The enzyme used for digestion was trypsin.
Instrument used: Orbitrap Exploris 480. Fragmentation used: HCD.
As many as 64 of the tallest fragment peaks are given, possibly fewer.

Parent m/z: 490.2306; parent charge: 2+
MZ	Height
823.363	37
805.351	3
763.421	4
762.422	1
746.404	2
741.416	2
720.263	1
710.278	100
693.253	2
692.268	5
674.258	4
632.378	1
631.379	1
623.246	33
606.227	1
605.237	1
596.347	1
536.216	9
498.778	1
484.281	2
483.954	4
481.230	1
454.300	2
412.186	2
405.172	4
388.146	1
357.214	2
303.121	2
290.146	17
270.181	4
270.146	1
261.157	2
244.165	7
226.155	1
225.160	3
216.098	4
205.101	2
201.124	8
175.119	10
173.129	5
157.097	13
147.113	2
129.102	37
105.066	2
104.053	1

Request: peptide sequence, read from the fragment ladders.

The precursor ion (m/z 490.2306, charge 2+) has a neutral mass of 978.447 Da.

Here is the y series, read from the C-terminus and starting from water plus a proton (19.018):
y1 175.119: +156.101 = R
y2 290.146: +115.027 = D
y3 405.172: +115.026 = D
y4 536.216: +131.044 = M
y5 623.246: +87.030 = S
y6 710.278: +87.032 = S
y7 823.363: +113.085 = L/I
From: last y ion; to: whole peptide (MH+); difference: 156.09 = a gap that may be R, or G + V (this step gives no order)

In the b series, reading runs from the N-terminus and begins at a proton (1.007):
b? 157.097: +156.090 = a gap that may be R, or G + V (this step gives no order)
b? 270.181: +113.084 = L/I
b? 357.214: +87.033 = S

These steps get as far as <156.090>LSSMDDR, leaving the gaps open. L is written for L/I.

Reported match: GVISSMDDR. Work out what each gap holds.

Gap 156.090 -> GV (156.090)
Total: 978.444 Da calculated, 978.447 Da from the precursor.

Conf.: 99%
Explained peaks:
* 710.278 = y6
* 129.102 = a2
* 823.363 = y7
* 623.246 = y5
* 290.146 = y2
* 157.097 = b2
* 175.119 = y1
* 536.216 = y4
* 201.124 = int. IS
* 173.129 = int. IS-CO
* 692.268 = y6-H2O
* 405.172 = y3
* 270.181 = b3
* 357.214 = b4
* 693.253 = y6-NH3
* 412.186 = y7^2
* 303.121 = y5-H2O^2
* 388.146 = y3-NH3
* 104.053 = immonium M
* 481.230 = precursor-H2O^2
* 605.237 = y5-H2O